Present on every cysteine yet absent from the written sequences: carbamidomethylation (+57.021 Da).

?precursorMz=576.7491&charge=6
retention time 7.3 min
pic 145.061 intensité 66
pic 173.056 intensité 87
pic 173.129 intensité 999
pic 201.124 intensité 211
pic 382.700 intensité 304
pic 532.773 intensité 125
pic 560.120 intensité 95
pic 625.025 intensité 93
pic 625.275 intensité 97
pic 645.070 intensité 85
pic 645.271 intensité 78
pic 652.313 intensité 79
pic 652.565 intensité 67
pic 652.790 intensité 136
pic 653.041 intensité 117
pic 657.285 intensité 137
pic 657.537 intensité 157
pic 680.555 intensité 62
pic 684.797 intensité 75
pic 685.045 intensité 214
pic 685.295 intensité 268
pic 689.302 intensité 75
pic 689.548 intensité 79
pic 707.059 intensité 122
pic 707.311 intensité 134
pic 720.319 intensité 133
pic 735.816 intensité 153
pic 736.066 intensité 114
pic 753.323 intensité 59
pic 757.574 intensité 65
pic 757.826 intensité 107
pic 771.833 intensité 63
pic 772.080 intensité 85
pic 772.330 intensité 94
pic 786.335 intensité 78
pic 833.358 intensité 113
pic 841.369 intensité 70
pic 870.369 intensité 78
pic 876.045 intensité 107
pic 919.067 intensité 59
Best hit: SLNGGSDAQESNHPQHN(+0.98)GDSNEDGKDSREASSK (confidence 0.25); else SLN(+0.98)GGSDAQESNHPQHNGDSNEDGKDSREASSK (confidence 0.20)
Positional isomers that this scan does not fully resolve.
Measured neutral mass: 3454.451 Da
What each peak is (top candidate):
pic 145.061 intensité 66 <n/a>
pic 173.056 intensité 87 <n/a>
pic 173.129 intensité 999 <a(2)>
pic 201.124 intensité 211 <b(2)>
pic 382.700 intensité 304 <y(7)^2+>
pic 532.773 intensité 125 <y(10)^2+>
pic 560.120 intensité 95 <n/a>
pic 625.025 intensité 93 <n/a>
pic 625.275 intensité 97 <n/a>
pic 645.070 intensité 85 <n/a>
pic 645.271 intensité 78 <y(18)^3+>
pic 652.313 intensité 79 <n/a>
pic 652.565 intensité 67 <n/a>
pic 652.790 intensité 136 <n/a>
pic 653.041 intensité 117 <n/a>
pic 657.285 intensité 137 <n/a>
pic 657.537 intensité 157 <n/a>
pic 680.555 intensité 62 <n/a>
pic 684.797 intensité 75 <n/a>
pic 685.045 intensité 214 <n/a>
pic 685.295 intensité 268 <n/a>
pic 689.302 intensité 75 <n/a>
pic 689.548 intensité 79 <n/a>
pic 707.059 intensité 122 <n/a>
pic 707.311 intensité 134 <n/a>
pic 720.319 intensité 133 <y(20)^3+>
pic 735.816 intensité 153 <n/a>
pic 736.066 intensité 114 <n/a>
pic 753.323 intensité 59 <b(15)-NH3^2+>
pic 757.574 intensité 65 <n/a>
pic 757.826 intensité 107 <n/a>
pic 771.833 intensité 63 <n/a>
pic 772.080 intensité 85 <n/a>
pic 772.330 intensité 94 <n/a>
pic 786.335 intensité 78 <n/a>
pic 833.358 intensité 113 <n/a>
pic 841.369 intensité 70 <y(16)^2+>
pic 870.369 intensité 78 <n/a>
pic 876.045 intensité 107 <y(24)^3+>
pic 919.067 intensité 59 <n/a>

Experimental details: Sampled organism(s): Mus musculus. Recorded for this sample: material: chromatoid body from testis; genotype: control (Smg6 floxed, Ngn3-Cre negative); extract: DDX4 immunoprecipitation (chromatoid body isolation). Protein cleavage by trypsin. Acquisition: HCD on LTQ Orbitrap Elite.